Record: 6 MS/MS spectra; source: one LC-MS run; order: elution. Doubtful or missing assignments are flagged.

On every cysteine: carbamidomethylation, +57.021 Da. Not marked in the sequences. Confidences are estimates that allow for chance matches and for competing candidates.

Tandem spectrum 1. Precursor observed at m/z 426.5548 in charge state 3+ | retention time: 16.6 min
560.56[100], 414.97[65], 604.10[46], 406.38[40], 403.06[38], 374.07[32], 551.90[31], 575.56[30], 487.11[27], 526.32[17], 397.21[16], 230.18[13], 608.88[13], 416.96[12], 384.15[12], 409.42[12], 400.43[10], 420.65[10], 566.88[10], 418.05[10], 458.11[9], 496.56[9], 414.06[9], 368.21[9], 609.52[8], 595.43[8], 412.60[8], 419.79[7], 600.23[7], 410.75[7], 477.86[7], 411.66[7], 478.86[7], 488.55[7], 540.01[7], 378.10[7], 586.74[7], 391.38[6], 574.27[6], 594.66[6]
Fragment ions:
- 230.18: y3++ +RKR
- 574.27: y4 +D
- 487.11: y7++ +NHF
- 560.56: y8++ +F
- 374.07: y8+++
- 604.10: y9++ +S
- 403.06: y9+++
Suggested sequence: ASFNHFDRKR
Chance of being right: 45%
Next best: ASFNHFDRRK 45%
Neutral mass: 1276.643 Da

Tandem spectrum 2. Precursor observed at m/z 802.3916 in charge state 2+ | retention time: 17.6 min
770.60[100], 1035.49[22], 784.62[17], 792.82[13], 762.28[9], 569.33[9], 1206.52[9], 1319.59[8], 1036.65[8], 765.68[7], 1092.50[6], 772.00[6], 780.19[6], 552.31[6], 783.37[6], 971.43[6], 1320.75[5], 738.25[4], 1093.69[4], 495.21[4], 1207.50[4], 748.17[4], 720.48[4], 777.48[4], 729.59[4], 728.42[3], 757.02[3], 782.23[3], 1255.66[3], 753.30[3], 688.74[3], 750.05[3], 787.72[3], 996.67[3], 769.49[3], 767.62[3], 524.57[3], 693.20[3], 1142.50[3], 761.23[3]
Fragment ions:
- 1035.49: y10
- 569.33: b5
- 552.31: b5-NH3
- 1255.66: b12-NH3
- 1036.65: y10 isotope
Suggested sequence: HQGVM(+15.99)VGIM(+15.99)VGMGQK
Chance of being right: 45%
Next best: HQGVM(+15.99)VGIMVGM(+15.99)GQK 15%
Neutral mass: 1602.769 Da

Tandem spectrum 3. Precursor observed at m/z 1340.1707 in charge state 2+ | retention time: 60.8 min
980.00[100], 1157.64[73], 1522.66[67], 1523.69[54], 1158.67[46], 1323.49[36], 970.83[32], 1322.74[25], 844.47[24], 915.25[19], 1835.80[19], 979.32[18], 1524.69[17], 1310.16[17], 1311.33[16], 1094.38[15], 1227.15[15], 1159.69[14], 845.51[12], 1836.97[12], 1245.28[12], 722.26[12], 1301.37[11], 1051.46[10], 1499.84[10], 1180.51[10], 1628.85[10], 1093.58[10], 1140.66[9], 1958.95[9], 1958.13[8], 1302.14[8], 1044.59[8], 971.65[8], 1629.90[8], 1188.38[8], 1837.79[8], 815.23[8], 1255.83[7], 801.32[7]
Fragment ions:
- 844.47: y7
- 1044.59: y9 +AE
- 1157.64: y10 +I
- 1499.84: y13 +RAD
- 1628.85: y14 +E
- 815.23: y14++
- 915.25: y16++ +AE
- 1958.13: y17 +E
- 980.00: y17++
- 1093.58: y19++ +LD
- 722.26: b6
- 1051.46: b9 +EAE
- 1180.51: b10 +E
- 1522.66: b13 +RAD
- 1835.80: b16 +IAE
- 1140.66: y10-NH3
- 1255.83: y11-NH3
- 845.51: y7 isotope
- 1158.67: y10 isotope
- 1523.69: b13 isotope
- 1629.90: y14 isotope
- 1836.97: b16 isotope
- 1958.95: y17 isotope
Suggested sequence: VQHELDEAEERADIAESQVNKLR
Chance of being right: 90%
Mass error: +0.3 ppm | Share of listed intensity explained: 67% | Bonds covered: 8 of 22 | Neutral mass: 2678.327 Da

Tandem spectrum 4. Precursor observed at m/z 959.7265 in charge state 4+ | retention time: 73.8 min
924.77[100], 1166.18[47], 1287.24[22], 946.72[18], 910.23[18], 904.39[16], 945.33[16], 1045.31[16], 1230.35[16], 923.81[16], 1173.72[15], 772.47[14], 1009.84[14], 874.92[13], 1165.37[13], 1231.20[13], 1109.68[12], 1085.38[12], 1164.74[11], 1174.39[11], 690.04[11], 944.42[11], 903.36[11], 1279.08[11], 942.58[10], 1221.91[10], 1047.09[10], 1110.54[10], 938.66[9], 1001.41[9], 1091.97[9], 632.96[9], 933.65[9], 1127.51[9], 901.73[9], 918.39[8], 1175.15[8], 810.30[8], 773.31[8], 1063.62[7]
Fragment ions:
- 1063.62: y8
- 772.47: y12++
- 1009.84: y16++
- 1109.68: y18++ +EA
- 1173.72: y19++ +Q
- 1230.35: y20++ +I
- 946.72: y23+++ +HQL
- 1047.09: y26+++ +EGD
- 1127.51: y28+++ +KL
- 632.96: b11++
- 910.23: b16++
- 1164.74: y9 or y19-H2O++
Suggested sequence: NNIDKLEGDHQLIQEALVFDNKHTNYTMEHIR
Chance of being right: 90%
Mass error: +0.6 ppm | Share of listed intensity explained: 26% | Bonds covered: 10 of 31 | Neutral mass: 3834.877 Da

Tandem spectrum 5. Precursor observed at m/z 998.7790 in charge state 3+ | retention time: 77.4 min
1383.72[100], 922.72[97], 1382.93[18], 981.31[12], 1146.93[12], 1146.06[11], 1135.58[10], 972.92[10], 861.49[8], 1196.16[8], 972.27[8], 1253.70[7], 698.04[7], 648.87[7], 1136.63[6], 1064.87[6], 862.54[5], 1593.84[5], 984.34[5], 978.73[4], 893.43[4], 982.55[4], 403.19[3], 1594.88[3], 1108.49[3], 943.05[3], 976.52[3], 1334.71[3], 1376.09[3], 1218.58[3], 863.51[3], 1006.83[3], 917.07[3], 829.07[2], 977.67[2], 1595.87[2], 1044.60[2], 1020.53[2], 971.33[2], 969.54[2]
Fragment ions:
- 698.04: y12++
- 829.07: y14++ +FD
- 893.43: y15++ +E
- 943.05: y16++ +V
- 1006.83: y17++ +Q
- 1064.87: y18++ +D
- 1146.06: y19++ +Y
- 1334.71: y22++ +YDV
- 1382.93: y23++ +P
- 922.72: y23+++
Suggested sequence: TQPYDVYDQVEFDVPIGSRGDCYDR
Chance of being right: 90%
Mass error: +0.5 ppm | Share of listed intensity explained: 38% | Bonds covered: 9 of 24 | Neutral mass: 2993.315 Da

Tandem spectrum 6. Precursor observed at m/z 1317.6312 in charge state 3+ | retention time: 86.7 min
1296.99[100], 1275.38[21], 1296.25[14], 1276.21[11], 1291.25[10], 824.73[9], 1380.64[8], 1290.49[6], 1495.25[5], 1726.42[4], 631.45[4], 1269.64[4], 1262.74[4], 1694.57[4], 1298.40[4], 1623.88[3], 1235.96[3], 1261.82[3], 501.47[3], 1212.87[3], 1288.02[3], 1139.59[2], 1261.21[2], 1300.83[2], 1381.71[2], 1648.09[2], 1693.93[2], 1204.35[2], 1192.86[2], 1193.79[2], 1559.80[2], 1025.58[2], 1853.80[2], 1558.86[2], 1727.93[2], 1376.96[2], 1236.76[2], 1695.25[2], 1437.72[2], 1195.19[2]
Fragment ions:
- 501.47: y4
- 1261.82: y10
- 631.45: y10++
- 1648.09: y14
- 824.73: y14++
- 1380.64: y24++
- 1235.96: y32+++
- 1192.86: b10
Suggested sequence: M(+15.99)VALM(+15.99)QEKNDLQLQVQSEADSLADAEERCDQLIK
Chance of being right: 60%
Neutral mass: 3949.872 Da

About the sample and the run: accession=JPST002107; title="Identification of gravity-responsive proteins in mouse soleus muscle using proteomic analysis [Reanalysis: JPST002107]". Biological source: Mus musculus. The sample: strain: C57BL/6J; material: soleus muscle; treatment: hindlimb unloading. Proteins were subjected to digestion with trypsin. Measured on LTQ Orbitrap Elite. Expect fragment mass errors of up to 0.5 m/z.